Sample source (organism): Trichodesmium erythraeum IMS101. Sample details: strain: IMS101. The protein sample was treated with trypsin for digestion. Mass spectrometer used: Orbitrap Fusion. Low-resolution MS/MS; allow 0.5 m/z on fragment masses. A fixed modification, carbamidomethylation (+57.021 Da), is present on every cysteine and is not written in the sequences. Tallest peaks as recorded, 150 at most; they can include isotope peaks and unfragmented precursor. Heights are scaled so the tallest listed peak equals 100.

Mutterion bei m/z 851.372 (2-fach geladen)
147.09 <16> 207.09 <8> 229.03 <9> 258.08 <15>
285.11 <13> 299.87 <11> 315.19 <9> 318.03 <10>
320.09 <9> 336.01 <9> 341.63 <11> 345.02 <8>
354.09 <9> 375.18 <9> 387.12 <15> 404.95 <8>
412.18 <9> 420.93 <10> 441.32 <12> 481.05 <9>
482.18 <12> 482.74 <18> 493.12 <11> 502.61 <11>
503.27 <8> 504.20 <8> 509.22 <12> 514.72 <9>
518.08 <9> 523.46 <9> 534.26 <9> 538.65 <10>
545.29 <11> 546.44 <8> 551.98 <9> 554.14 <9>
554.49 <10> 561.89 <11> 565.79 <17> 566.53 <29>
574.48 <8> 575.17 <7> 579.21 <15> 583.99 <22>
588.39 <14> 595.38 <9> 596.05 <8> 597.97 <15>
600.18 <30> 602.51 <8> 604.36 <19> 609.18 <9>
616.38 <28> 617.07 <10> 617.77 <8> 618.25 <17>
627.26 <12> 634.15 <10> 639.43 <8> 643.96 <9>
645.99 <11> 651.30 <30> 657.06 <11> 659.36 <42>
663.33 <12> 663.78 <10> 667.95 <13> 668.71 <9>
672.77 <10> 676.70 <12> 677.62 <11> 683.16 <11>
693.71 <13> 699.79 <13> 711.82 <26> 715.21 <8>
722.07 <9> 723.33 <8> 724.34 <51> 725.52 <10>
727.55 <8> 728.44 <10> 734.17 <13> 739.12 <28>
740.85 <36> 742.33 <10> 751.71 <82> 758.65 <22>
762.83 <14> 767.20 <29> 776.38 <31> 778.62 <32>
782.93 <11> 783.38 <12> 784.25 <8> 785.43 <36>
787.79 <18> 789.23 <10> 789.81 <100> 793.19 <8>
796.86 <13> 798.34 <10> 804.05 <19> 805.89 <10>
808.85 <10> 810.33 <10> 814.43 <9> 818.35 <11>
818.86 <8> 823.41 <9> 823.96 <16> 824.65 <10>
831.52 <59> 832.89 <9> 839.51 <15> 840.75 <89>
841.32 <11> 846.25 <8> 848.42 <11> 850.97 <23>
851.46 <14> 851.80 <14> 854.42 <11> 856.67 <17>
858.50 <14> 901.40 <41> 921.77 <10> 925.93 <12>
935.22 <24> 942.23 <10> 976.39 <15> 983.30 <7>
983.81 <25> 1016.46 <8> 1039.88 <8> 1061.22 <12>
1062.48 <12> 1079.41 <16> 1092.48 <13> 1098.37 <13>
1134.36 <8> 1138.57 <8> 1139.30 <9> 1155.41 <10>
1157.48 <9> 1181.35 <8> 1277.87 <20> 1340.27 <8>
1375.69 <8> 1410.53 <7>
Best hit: DSDEVHNWDTVQEK, probability 0.90
PTMs: none | Chemical formula: C71H104N20O29 | Calculated mass: 1700.7278 Da | Intensity explained: 7% | Source protein: AAA+ ATPase domain-containing protein (Tery_4062, Q10XF0) | Organism: Trichodesmium erythraeum | Precursor neutral mass: 1700.729 Da
Peaks accounted for: {"778.62": "b13++", "600.18": "b10++", "604.36": "y5+", "147.09": "y1+", "1098.37": "b9+", "683.16": "b6+", "318.03": "b3+", "503.27": "y4+", "1181.35": "b10-H2O+", "1138.57": "y9-H2O+", "983.30": "b8+"}